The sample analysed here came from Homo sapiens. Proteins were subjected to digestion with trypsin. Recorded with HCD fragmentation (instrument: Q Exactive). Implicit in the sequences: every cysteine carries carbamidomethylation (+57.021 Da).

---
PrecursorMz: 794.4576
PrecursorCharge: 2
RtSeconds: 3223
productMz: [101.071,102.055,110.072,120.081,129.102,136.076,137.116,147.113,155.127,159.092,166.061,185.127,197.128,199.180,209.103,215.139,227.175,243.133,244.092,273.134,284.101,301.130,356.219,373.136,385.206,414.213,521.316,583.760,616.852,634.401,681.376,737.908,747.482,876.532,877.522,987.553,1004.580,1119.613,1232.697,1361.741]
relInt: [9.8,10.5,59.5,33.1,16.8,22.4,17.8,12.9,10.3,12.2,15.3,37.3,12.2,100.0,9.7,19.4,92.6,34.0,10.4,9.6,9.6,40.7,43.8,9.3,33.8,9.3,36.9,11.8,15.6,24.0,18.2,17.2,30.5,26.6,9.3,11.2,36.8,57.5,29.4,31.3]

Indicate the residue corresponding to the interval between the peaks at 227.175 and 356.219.
With a residue mass of 129.043, glutamate (E) matches the gap of 129.044.

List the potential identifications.
ILELDQELIK[Label:13C(6)15N(2)]AER[Label:13C(6)15N(4)] 0.99

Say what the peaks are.
101.071: imm. Q | 102.055: imm. E | 185.127: y1 | 199.180: a2 | 215.139: LE-CO internal | 227.175: b2 | 243.133: LE internal | 244.092: DQ internal | 356.219: b3 | 373.136: DQE internal | 385.206: y3 | 521.316: y4 | 616.852: y10 2+ | 634.401: y5 | 681.376: y11 2+ | 747.482: y6 | 876.532: y7 | 987.553: y8-NH3 | 1004.580: y8 | 1119.613: y9 | 1232.697: y10 | 1361.741: y11

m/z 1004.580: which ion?
The ion observed at m/z 1004.580 is y8. It represents the last 8 residues (QELIKAER), charge 1+.

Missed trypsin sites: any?
No missed cleavages.

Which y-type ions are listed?
y1, y3, y4, y5, y6, y7, y8, y9, y10 and y11.

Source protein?
DNA repair protein RAD50 (RAD50, Q92878), residues 474 to 486.